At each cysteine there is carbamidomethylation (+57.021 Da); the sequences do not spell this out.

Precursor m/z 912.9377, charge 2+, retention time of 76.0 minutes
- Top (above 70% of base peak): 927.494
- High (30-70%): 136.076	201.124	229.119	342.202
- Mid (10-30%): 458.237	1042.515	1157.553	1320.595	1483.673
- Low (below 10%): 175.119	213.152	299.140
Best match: DLIYYDDPGTTLGPER
P(correct): 0.99
Calculated monoisotopic mass: 1823.8578 Da
Precursor error: +1.7 ppm
Measured neutral mass: 1823.861 Da
Order not shown by the fragments: D1-L2, P8-L12, G13-E15
Annotation:
immonium Y 136.08
y1 175.12
a2 201.12
b2 229.12
b3 342.20
y4 458.24
y9 927.49
y10 1042.52
y11 1157.55
y12 1320.60
y13 1483.67

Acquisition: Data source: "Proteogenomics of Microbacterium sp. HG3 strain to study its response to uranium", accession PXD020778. Biological source: Microbacterium sp. The sample: strain: HG3. Digestion enzyme: trypsin. Instrument | Q Exactive HF.